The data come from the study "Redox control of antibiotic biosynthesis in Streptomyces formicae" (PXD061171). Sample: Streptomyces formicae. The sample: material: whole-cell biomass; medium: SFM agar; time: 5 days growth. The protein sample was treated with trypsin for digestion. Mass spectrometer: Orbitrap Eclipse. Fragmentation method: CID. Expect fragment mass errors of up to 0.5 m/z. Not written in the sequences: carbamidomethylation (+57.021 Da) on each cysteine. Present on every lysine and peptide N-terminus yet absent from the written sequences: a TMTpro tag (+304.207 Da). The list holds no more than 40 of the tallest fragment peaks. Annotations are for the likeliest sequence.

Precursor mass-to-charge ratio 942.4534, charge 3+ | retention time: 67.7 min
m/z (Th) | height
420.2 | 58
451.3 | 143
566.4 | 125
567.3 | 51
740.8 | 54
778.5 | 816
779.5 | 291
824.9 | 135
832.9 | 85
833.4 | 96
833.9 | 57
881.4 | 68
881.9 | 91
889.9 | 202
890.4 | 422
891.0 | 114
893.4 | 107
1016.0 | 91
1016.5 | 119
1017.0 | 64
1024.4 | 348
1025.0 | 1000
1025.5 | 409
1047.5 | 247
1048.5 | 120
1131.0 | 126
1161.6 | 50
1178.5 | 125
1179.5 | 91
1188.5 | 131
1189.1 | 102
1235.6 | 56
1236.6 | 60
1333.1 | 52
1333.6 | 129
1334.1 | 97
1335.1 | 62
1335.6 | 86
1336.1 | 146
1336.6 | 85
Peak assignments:
y1 +K	451.3
y2 +D	566.4
y4 +PD	778.5
y7 +PGD	1047.5
y8 +N	1161.6
b1 +D	420.2
b7	1178.5
b8 +G	1235.6
b10++ +PF	740.8
b12++ +AN	833.4
b13++ +N	890.4
b16++ +PGD	1025.0
b19++ +PDD	1188.5
y5 or y14++	893.4
y2 M+1	567.3
y4 M+1	779.5
y7 M+1	1048.5
b7 M+1	1179.5
Possible peptides:
1) DVFTCNHGPFANNPGDPDDK 0.99
PTMs: only the fixed ones | Chemical formula: C110[13C]14H183N29[15N]4O40S | Precursor mass error: +0.4 ppm | Share of listed intensity explained: 59% | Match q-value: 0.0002 | Taxon: Streptomyces formicae